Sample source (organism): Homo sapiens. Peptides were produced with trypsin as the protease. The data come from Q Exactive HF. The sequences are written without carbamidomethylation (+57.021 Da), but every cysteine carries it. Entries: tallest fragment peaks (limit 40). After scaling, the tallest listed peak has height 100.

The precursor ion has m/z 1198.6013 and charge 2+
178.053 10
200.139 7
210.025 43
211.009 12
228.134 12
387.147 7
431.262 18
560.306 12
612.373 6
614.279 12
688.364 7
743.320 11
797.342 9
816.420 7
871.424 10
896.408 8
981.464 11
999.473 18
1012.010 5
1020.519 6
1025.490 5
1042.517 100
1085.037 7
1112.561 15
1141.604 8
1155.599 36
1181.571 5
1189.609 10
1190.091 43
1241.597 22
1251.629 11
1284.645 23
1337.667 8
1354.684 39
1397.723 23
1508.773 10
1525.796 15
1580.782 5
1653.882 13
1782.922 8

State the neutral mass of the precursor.
It comes to 2395.188 Da, via (m/z − 1.00728) × 2.

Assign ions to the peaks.
- 431.262: y4
- 560.306: y5 +E
- 688.364: y6 +Q
- 816.420: y7 +Q
- 1042.517: y9 +PE
- 1155.599: y10 +L
- 1284.645: y11 +E
- 1397.723: y12 +L
- 1525.796: y13 +Q
- 1653.882: y14 +K
- 1782.922: y15 +E
- 1020.519: y17(2+) +QE
- 1085.037: y18(2+) +E
- 228.134: b2 +NL
- 614.279: b5 +EQE
- 743.320: b6 +E
- 871.424: b7 +K
- 999.473: b8 +Q
- 1112.561: b9 +L
- 1241.597: b10 +E
- 1354.684: b11 +L
- 1580.782: b13 +PE
- 1025.490: y9-NH3
- 1508.773: y13-NH3
- 1012.010: y17-NH3(2+)
- 981.464: b8-H2O
- 1337.667: b11-NH3
- 200.139: a2
- 1189.609: precursor-H2O(2+)
- 1190.091: precursor-NH3(2+)

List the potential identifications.
NLEQEEKQLELPEQQEGQVK, probability 99%

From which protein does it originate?
Involucrin (IVL, P07476), residues 462 to 481.

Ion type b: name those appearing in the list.
b2, b5, b6, b7, b8, b9, b10, b11 and b13.

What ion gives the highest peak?
The ion y9 gives the peak at m/z 1042.517; it corresponds to the last 9 residues (PEQQEGQVK), charge 1+.